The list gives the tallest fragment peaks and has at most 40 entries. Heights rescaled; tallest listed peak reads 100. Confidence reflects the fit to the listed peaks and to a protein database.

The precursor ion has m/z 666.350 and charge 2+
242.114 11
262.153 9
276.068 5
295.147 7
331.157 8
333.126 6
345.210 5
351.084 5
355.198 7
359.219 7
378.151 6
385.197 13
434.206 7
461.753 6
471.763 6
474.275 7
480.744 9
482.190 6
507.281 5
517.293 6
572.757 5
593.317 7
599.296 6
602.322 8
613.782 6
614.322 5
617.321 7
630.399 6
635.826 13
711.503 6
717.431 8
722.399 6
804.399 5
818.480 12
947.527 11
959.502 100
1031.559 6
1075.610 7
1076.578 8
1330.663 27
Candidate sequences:
1) (cam)-AQQETSAALLSR, fair, 80%
2) none of these, speculative, 20%
Interpreted peaks:
818.48,y8
947.53,y9
262.15,y2
602.32,y11 2+
717.43,y7
593.32,y11-H2O 2+
359.22,y7 2+
630.40,y6

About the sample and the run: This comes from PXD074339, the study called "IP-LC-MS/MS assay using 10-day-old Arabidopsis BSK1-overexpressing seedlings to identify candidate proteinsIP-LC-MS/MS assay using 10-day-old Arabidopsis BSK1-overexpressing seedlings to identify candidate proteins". Source species: Arabidopsis thaliana. Sample conditions: material: seedlings; time: 10 days; extract: anti-GFP immunoprecipitation. Protein digestion was performed with trypsin. The measurements used timsTOF Pro as the mass spectrometer and CID for fragmentation.